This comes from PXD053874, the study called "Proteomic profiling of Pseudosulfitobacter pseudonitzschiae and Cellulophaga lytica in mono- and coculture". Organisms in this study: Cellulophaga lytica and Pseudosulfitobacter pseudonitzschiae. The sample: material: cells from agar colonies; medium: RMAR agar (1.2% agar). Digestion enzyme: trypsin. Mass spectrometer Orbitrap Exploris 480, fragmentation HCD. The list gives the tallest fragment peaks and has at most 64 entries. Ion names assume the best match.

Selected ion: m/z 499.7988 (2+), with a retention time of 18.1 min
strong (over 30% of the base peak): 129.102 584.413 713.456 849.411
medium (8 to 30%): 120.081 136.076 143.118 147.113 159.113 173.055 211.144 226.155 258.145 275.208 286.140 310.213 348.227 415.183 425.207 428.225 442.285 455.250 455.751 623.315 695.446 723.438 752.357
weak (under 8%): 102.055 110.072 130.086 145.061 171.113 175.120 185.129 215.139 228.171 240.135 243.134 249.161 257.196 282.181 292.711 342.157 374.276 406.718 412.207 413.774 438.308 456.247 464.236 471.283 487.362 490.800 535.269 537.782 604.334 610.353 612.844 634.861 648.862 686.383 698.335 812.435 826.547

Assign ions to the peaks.
147.113 (y1), 275.208 (y2), 374.276 (y3), 487.362 (y4), 584.413 (y5), 292.711 (y5^2), 713.456 (y6), 826.547 (y7), 413.774 (y7^2), 442.285 (y8^2), 173.055 (b2), 286.140 (b3), 415.183 (b4), 129.102 (y1-H2O), 130.086 (y1-NH3), 257.196 (y2-H2O), 695.446 (y6-H2O), 348.227 (y6-H2O^2), 145.061 (a2), 258.145 (a3), 143.118 (internal GL-CO), 171.113 (internal GL), 211.144 (internal PL), 215.139 (internal LE-CO), 228.171 (internal VK), 243.134 (internal LE), 310.213 (internal PLV), 438.308 (internal PLVK), 102.055 (immonium E)

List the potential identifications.
DGLEPLVKK
Reliability: near certain

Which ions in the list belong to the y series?
y1, y2, y3, y4, y5, y6, y7 and y8.

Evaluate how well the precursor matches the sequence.
The calculated m/z is 499.7977, so the error is +2.3 ppm.

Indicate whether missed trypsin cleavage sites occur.
No cut occurred after K8, so the count is 1.

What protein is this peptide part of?
Bifunctional purine biosynthesis protein PurH (purH, F0RCD0, Cellulophaga lytica), residues 18 to 26.